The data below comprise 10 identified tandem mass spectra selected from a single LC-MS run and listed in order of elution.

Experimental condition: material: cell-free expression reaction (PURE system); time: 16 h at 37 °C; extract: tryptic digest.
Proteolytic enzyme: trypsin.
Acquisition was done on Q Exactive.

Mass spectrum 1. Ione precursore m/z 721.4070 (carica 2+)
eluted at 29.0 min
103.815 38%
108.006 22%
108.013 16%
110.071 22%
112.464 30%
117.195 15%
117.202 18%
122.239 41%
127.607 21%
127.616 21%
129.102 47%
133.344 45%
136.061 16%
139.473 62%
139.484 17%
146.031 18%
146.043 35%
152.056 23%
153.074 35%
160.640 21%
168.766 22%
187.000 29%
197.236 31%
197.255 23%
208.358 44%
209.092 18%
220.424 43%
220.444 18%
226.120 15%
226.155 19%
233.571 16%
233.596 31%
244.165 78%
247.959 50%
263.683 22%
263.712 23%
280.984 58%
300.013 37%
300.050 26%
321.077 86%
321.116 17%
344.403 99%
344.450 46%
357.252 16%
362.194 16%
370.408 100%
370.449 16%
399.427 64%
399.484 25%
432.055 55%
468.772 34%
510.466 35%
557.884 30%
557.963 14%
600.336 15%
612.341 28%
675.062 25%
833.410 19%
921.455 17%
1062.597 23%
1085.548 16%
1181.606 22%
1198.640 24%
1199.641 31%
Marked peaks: 244.165 y2; 129.102 y1-H2O; 1199.641 y10; 1198.640 b10; 1062.597 y9; 110.071 immonium H; 1181.606 b10-NH3; 226.155 y2-H2O; 357.252 y3; 362.194 b3-H2O; 1085.548 b9; 226.120 b2-NH3; 600.336 y10++
Plausible peptides:
#1 NKHQQHLAQLPK, good

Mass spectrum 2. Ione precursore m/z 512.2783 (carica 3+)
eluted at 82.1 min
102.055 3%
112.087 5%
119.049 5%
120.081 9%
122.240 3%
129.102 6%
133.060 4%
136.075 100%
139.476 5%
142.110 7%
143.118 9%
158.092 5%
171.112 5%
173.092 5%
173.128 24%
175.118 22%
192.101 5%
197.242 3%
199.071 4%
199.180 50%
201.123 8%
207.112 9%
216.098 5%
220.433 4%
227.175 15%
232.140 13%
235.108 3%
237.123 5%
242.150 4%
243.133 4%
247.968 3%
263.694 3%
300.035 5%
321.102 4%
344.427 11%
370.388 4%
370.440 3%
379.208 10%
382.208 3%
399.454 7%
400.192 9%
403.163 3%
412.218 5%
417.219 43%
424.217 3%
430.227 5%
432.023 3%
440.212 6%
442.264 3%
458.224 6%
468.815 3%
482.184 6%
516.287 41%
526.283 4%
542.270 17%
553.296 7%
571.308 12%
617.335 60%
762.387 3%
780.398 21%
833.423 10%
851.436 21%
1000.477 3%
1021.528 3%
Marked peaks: 136.075 immonium Y; 617.335 y5; 199.180 a2; 417.219 y3; 516.287 y4; 173.128 int TV-CO; 175.118 y1; 851.436 y7; 780.398 y6; 227.175 b2; 571.308 b6; 833.423 y7-H2O; 143.118 int GI-CO; 207.112 int AY-CO; 400.192 y3-NH3; 201.123 int TV; 553.296 b6-H2O; 216.098 int SAG; 112.087 immonium R-NH3; 171.112 int GI; 158.092 y1-NH3; 243.133 int LE; 242.150 int AGI; 762.387 y6-H2O; 102.055 immonium E; 235.108 int AY
Plausible peptides:
#1 LLESAGIAYTVNQR, firm

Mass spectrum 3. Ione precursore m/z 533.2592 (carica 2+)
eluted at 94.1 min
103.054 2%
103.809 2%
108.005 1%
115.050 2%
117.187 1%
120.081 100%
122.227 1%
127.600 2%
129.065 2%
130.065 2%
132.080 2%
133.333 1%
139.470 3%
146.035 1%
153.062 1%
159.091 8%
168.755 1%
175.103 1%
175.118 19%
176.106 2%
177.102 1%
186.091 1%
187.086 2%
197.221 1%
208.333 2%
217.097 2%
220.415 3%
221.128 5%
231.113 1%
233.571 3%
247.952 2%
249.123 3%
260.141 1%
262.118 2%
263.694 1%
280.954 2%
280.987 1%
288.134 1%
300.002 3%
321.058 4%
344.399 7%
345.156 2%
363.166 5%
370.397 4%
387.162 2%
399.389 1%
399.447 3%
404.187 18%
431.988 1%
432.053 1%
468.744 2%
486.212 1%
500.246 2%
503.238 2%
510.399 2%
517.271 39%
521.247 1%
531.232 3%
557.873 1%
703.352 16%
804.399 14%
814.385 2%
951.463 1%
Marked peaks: 120.081 immonium F; 517.271 y4; 175.118 y1; 404.187 y3; 703.352 y5; 804.399 y6; 159.091 immonium W; 363.166 b4; 221.128 int FT-CO; 531.232 b5-H2O; 249.123 int FT; 387.162 y3-NH3; 262.118 b3; 345.156 b4-H2O; 115.050 b2; 500.246 y4-NH3; 260.141 int TW-CO; 951.463 y7; 231.113 int FT-H2O; 288.134 int TW
Plausible peptides:
#1 GGFTWLNDR, firm

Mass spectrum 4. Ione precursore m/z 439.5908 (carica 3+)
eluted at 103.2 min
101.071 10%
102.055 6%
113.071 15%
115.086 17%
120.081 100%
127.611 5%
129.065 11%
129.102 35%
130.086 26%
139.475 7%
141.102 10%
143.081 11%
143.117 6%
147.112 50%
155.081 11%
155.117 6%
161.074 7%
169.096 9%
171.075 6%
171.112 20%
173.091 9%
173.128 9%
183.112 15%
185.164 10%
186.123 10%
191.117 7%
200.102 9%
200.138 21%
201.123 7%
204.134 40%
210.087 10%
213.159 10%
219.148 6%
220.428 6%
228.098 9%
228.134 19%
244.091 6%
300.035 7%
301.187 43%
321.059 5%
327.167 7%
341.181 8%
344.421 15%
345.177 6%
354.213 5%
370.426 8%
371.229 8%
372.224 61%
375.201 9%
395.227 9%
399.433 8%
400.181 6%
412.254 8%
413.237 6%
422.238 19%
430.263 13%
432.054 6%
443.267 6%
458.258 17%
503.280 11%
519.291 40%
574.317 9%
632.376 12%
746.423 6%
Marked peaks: 120.081 immonium F; 372.224 y4; 147.112 y1; 301.187 y3; 519.291 y5; 204.134 y2; 129.102 y1-H2O; 130.086 y1-NH3; 200.138 int IN-CO; 171.112 b2; 228.134 int IN; 458.258 b5; 183.112 int TV-H2O; 430.263 y8++; 632.376 y6; 155.081 int PG; 213.159 int VI; 141.102 int AP-CO; 185.164 int VI-CO; 186.123 y2-H2O; 169.096 int AP; 375.201 int NLF; 173.128 int TV-CO; 341.181 b4-H2O; 201.123 int TV; 345.177 int GSTV; 143.117 a2; 746.423 y7; 354.213 y4-H2O
Plausible peptides:
#1 LGSTVINLFAPGK, firm

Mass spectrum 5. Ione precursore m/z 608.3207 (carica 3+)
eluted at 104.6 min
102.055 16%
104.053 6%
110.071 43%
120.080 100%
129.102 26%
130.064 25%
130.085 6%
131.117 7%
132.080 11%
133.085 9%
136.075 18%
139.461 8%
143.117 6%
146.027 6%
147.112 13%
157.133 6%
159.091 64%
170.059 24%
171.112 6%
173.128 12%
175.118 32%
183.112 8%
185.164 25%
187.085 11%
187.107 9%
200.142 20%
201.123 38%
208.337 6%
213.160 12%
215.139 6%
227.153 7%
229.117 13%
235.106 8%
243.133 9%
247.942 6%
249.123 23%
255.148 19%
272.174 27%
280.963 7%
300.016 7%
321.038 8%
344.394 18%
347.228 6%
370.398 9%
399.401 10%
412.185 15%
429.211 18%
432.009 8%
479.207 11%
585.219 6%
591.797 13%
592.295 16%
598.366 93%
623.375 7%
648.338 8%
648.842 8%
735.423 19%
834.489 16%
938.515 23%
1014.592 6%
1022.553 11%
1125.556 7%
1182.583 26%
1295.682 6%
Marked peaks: 598.366 y5; 159.091 immonium W; 110.071 immonium H; 175.118 y1; 272.174 a2; 1182.583 y11; 735.423 y6; 429.211 b3; 834.489 y7; 102.055 immonium E; 592.295 y11++ isotope; 591.797 y11++; 1022.553 y9; 648.842 y12++ isotope; 648.338 y12++; 1125.556 y10; 104.053 immonium M; 1295.682 y12
Plausible peptides:
#1 WLEVLGCGMVHPNVLR, firm

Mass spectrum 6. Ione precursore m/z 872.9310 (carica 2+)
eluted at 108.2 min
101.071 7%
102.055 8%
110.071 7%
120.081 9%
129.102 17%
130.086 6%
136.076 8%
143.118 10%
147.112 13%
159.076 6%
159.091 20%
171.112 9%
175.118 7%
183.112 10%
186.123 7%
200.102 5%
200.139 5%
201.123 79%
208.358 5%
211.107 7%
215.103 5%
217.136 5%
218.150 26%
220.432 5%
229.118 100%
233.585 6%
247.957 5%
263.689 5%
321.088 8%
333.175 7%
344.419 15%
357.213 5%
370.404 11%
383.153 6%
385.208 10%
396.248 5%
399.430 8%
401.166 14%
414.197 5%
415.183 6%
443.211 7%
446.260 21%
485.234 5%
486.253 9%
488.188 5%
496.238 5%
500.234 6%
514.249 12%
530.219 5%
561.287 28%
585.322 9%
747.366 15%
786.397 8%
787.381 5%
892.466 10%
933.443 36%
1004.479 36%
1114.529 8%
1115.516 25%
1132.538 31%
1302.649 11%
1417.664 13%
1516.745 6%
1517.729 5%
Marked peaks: 229.118 b2; 201.123 a2; 1004.479 y8; 933.443 y7; 1132.538 y9; 561.287 y5; 218.150 y2; 1115.516 y9-NH3; 446.260 y4; 159.091 immonium W; 129.102 y1-H2O; 747.366 y6; 401.166 int EVDG; 1417.664 y12; 147.112 y1; 1302.649 y11; 143.118 int GI-CO; 385.208 int VDGI; 171.112 int GI; 102.055 immonium E; 1114.529 y9-H2O; 333.175 y3; 443.211 b4; 101.071 immonium Q; 211.107 b2-H2O; 415.183 int DLDA; 500.234 b5; 130.086 y1-NH3; 1516.745 y13; 200.102 int QA; 200.139 y2-H2O; 488.188 int WWD; 414.197 int DGIQ; 215.103 int VD
Plausible peptides:
#1 VEVDGIQAWWDLDAK, firm

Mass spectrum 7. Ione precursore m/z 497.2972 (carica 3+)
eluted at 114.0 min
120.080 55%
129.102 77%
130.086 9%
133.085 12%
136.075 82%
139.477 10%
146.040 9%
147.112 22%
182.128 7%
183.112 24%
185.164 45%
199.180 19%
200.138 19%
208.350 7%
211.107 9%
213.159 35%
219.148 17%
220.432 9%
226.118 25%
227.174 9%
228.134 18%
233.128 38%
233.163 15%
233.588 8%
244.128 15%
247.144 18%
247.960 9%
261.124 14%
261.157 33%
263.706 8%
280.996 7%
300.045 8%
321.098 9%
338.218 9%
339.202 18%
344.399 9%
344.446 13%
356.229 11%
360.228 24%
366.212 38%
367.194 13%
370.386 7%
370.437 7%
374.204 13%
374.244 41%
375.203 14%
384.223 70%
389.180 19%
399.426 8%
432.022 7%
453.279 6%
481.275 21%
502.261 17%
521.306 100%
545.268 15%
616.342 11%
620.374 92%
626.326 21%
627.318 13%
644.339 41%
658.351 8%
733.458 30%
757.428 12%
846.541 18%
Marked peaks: 521.306 y4; 620.374 y5; 136.075 immonium Y; 129.102 y1-H2O; 384.223 b4; 120.080 immonium F; 185.164 int IV-CO; 644.339 b6; 233.128 int PY-CO; 366.212 b4-H2O; 213.159 int IV; 261.157 y2; 733.458 y6; 360.228 int IVF; 147.112 y1; 481.275 b5; 626.326 b6-H2O; 200.138 a2; 199.180 int II-CO; 228.134 b2; 247.144 int VF; 846.541 y7; 219.148 int VF-CO; 244.128 y2-NH3; 261.124 int PY; 375.203 int FLN; 627.318 b6-NH3; 374.204 int PYI; 367.194 b4-NH3; 757.428 b7; 616.342 a6; 356.229 y3-H2O; 211.107 b2-NH3; 227.174 int II; 130.086 y1-NH3; 453.279 a5
Plausible peptides:
#1 QVGVPYIIVFLNK, firm

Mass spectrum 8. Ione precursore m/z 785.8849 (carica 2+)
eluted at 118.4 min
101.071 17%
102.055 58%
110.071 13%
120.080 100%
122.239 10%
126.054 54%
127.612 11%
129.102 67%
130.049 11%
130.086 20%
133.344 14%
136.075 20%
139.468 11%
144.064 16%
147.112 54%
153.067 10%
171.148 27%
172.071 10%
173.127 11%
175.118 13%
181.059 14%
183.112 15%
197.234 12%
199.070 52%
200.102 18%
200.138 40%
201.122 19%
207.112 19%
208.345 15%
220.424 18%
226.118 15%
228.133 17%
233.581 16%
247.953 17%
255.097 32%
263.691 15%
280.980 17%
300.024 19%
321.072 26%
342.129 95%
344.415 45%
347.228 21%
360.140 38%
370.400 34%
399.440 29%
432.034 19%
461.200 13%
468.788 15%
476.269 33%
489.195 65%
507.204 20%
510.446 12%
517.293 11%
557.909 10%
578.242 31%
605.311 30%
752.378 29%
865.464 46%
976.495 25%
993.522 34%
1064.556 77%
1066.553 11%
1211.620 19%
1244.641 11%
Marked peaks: 120.080 immonium F; 342.129 b3-H2O; 1064.556 y9; 129.102 y1-H2O; 489.195 b4-H2O; 102.055 immonium E; 147.112 y1; 865.464 y7; 360.140 b3; 993.522 y8; 476.269 y4; 255.097 b2-H2O; 578.242 b5; 605.311 y5; 752.378 y6; 976.495 y8-NH3; 347.228 y3; 130.086 y1-NH3; 507.204 b4; 201.122 int SL; 1211.620 y10; 200.102 int AQ; 101.071 immonium Q; 144.064 b1; 183.112 int SL-H2O; 173.127 int SL-CO
Plausible peptides:
#1 [+42.0106]-TESFAQLFEESLK, firm

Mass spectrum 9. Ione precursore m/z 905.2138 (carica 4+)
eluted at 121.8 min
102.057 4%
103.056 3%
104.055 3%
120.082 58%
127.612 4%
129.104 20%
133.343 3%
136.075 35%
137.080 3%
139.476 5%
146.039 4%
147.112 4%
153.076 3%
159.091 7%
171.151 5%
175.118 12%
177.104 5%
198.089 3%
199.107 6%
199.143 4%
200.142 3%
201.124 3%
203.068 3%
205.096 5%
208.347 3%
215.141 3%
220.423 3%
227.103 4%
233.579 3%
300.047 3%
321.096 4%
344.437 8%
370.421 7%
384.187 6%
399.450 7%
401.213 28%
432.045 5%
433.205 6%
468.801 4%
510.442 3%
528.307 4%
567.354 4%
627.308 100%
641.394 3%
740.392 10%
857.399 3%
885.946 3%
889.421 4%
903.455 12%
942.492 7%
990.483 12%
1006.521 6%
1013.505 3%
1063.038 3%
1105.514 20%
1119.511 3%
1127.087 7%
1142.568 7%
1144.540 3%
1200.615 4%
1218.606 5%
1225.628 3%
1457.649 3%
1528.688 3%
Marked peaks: 627.308 y5; 120.082 immonium F; 136.075 immonium Y; 401.213 y3; 1105.514 y9; 175.118 y1; 990.483 y8; 903.455 y7; 740.392 y6; 159.091 immonium W; 942.492 b10; 1142.568 b12; 1127.087 b22++; 1006.521 b19++; 384.187 y3-NH3; 199.107 int PE-CO; 433.205 int GFLD; 1218.606 y10; 205.096 int GF; 227.103 int PE; 1200.615 b23++; 528.307 b6; 641.394 b7; 198.089 b3-H2O; 137.080 immonium Y isotope
Plausible peptides:
#1 GSALKALEGDAEWEAKILELAGFLDSYIPEPER, good

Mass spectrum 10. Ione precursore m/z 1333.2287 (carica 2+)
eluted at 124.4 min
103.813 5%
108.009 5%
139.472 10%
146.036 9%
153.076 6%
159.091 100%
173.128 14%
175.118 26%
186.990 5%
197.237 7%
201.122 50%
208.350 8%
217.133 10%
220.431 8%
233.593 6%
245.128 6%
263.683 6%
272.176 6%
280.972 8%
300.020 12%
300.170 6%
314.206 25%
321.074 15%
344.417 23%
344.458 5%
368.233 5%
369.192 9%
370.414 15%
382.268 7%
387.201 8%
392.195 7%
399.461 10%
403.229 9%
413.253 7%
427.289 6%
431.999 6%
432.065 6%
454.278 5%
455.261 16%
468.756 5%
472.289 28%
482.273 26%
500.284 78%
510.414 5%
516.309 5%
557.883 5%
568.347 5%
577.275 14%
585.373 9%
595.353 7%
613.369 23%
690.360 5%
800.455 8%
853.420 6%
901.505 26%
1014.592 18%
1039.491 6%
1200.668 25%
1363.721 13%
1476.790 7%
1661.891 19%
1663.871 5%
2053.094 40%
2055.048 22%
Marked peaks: 159.091 immonium W; 500.284 b4; 201.122 b2; 2053.094 y17; 472.289 a4; 901.505 y8; 482.273 b4-H2O; 175.118 y1; 314.206 b3; 1200.668 y10; 613.369 b5; 1661.891 y14; 1014.592 y9; 577.275 int PFFGQ; 173.128 a2; 1363.721 y11; 217.133 int PF-CO; 403.229 y3; 585.373 a5; 800.455 y7; 392.195 int PFF; 413.253 int LLW; 595.353 b5-H2O; 300.170 int LW; 245.128 int PF; 272.176 int LW-CO; 516.309 y4; 690.360 int PFFGQL
Plausible peptides:
#1 SLLWIPFFGQLYWLTGNLLIDR, firm